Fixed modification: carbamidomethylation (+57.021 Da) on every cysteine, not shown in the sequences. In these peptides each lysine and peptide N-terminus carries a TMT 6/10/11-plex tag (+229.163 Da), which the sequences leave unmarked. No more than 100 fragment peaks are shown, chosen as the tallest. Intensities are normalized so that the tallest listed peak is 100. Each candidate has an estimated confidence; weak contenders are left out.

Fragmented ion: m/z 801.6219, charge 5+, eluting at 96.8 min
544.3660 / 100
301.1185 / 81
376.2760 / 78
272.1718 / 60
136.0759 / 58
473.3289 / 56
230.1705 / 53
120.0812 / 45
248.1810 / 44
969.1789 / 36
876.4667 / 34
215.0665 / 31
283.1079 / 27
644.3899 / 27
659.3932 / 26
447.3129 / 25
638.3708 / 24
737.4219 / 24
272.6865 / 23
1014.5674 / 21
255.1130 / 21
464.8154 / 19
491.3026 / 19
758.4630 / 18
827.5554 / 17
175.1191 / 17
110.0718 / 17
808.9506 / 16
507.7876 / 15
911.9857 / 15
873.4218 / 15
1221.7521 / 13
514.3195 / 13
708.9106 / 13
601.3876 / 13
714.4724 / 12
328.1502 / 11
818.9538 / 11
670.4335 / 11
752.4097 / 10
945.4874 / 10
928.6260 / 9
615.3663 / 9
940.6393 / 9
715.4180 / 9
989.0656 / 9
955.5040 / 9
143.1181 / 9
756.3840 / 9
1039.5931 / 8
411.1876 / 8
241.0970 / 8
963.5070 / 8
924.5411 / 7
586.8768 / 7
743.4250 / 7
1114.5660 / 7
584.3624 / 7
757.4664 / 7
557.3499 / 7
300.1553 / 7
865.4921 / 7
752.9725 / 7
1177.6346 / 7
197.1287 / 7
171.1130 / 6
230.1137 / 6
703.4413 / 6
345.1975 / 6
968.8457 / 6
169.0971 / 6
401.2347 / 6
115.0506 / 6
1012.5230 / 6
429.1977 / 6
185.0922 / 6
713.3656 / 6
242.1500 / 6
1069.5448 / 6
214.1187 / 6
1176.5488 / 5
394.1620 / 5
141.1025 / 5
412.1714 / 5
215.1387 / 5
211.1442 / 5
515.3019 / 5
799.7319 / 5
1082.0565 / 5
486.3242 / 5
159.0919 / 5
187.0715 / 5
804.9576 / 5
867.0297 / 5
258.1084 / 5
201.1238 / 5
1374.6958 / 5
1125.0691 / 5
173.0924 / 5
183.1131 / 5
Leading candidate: VKELPFDEGYDASNNQFVNMFTAGIVDPAK
ID confidence: very strong
Modified residues: only the fixed ones
Chemical formula: C173[13C]12H282N39[15N]3O54S
Monoisotopic mass: 4003.0646 Da
Precursor error: +2.1 ppm
Explained intensity: 41%
Bonds covered: 16 of 29
Organism: Synechococcus elongatus
Residues whose order the peaks leave open: V1-L4, P5-F6, Q16-I25
Peak identities: y1 376.2760; y2 447.3129; y3 544.3660; y3 2+ 272.6865; y4 659.3932; y5 758.4630; b4 928.6260; b4 2+ 464.8154; b6 2+ 586.8768; b7 2+ 644.3899; b8 2+ 708.9106; b9 2+ 737.4219; b10 2+ 818.9538; b11 2+ 876.4667; b12 2+ 911.9857; b13 2+ 955.5040; b14 2+ 1012.5230; b15 2+ 1069.5448; y8-H2O 2+ 491.3026; b16-NH3 2+ 1125.0691; TAG internal 230.1137; AGI internal 242.1500; imm F 120.0812; imm Y 136.0759; cleaved tag 230.1705

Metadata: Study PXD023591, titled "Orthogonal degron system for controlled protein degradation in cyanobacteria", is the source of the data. Sampled organism(s): Synechococcus elongatus PCC 7942 = FACHB-805. Conditions of this sample: strain: PCC 7942; method: TMT labelling, nanoLC-MS/MS Q Exactive HF-X, HCD DDA; mixed conditions: uninduced, 2 h induced, 4 h induced degron system (3 replicates each). Peptides were generated by digestion with trypsin.